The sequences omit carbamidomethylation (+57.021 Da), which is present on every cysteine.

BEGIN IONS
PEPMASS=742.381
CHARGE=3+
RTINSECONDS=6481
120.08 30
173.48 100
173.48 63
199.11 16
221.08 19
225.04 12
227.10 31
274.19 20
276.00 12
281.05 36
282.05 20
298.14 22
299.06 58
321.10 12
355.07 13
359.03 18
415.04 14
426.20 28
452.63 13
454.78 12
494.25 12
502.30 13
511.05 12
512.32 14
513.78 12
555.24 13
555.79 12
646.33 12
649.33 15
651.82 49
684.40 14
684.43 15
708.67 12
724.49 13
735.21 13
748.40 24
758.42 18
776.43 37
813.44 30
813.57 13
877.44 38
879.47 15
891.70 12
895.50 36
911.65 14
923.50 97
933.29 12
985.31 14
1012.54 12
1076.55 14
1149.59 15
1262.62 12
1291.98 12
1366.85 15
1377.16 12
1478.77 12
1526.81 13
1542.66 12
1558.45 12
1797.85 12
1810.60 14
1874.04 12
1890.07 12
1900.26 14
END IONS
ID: IRIEYTFPEAQEVM[Oxidation]DLVR
Estimated probability: 99%
Molecular formula: C99H157N25O31S | Matched intensity: 41% | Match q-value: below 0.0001 | Residues the ladder does not order: I1-E4, Y5-T6, P8-E9, A10-Q11, D15-L16, V17-R18
Peaks accounted for: 274.19 y2, 502.30 y4, 649.33 y5, 748.40 y6, 877.44 y7, 1076.55 y9, 651.82 y11²⁺, 512.32 b4, 776.43 b6, 923.50 b7, 1149.59 b9, 684.40 y6-CH4SO, 813.44 y7-CH4SO, 494.25 y8-H2O²⁺, 1012.54 y9-CH4SO, 758.42 b6-H2O, 895.50 a7, 298.14 internal PEA, 426.20 internal PEAQ, 555.24 internal PEAQE, 120.08 immonium F

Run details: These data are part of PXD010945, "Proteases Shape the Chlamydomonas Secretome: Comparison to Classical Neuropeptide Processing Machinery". Taxonomy: Chlamydomonas reinhardtii. Soluble secretome of mating Chlamydomonas reinhardtii gametes (plus and minus mixed) was analysed to find proteases and cleaved extracellular matrix proteins such as pherophorins. Proteins were fractionated by SDS-PAGE gel slices and identified by LC-MS/MS. Runs are replicate secretome preparations without a comparison between conditions. Digestion enzyme: trypsin. How were the spectra acquired? On Orbitrap Fusion, using HCD.